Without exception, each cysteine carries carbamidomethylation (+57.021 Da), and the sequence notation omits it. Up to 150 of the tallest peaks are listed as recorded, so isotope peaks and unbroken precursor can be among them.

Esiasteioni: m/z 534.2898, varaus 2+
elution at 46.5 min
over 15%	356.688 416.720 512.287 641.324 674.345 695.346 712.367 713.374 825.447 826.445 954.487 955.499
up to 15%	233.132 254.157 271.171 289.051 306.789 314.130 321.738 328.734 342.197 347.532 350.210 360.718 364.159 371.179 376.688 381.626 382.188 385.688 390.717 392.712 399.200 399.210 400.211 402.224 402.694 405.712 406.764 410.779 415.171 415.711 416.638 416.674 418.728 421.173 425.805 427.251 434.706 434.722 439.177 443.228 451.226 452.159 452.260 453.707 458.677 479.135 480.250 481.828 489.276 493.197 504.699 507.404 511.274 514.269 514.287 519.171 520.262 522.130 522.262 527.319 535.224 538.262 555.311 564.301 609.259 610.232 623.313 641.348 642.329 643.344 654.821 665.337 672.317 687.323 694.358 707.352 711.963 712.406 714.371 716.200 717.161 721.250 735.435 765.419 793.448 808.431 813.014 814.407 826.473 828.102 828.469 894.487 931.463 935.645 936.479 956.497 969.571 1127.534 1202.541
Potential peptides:
1. LELAEIHSR | firm, 99%
Modified residues: none; Calculated monoisotopic mass: 1066.5771 Da; Cleavages seen: 6 of 8; Order taken from the database: H7-R9
Assignments:
* 356.69 = y_6^2
* 382.19 = y_3-NH3
* 399.21 = y_3
* 427.25 = b_4
* 451.23 = internal-AEIH
* 512.29 = y_4
* 623.31 = y_5-H2O
* 641.32 = y_5
* 642.33 = y_5 13C
* 694.36 = y_6-H2O
* 695.35 = y_6-NH3
* 712.37 = y_6
* 713.37 = y_6 13C
* 714.37 = y_6 13C2
* 808.43 = y_7-NH3
* 825.45 = y_7
* 826.45 = y_7 13C
* 936.48 = y_8-H2O
* 954.49 = y_8

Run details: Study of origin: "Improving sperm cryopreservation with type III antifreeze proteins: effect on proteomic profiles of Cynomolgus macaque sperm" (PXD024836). The study asks how antifreeze protein III (AFP III) protects cynomolgus macaque sperm during cryopreservation. Sperm proteomes of three groups were compared: fresh sperm, sperm frozen-thawed without AFP III, and sperm frozen-thawed with 0.1 µg/ml AFP III. Experimental condition: organism: Macaca fascicularis; material: sperm. Proteins were subjected to digestion with trypsin. MS instrument: timsTOF Pro.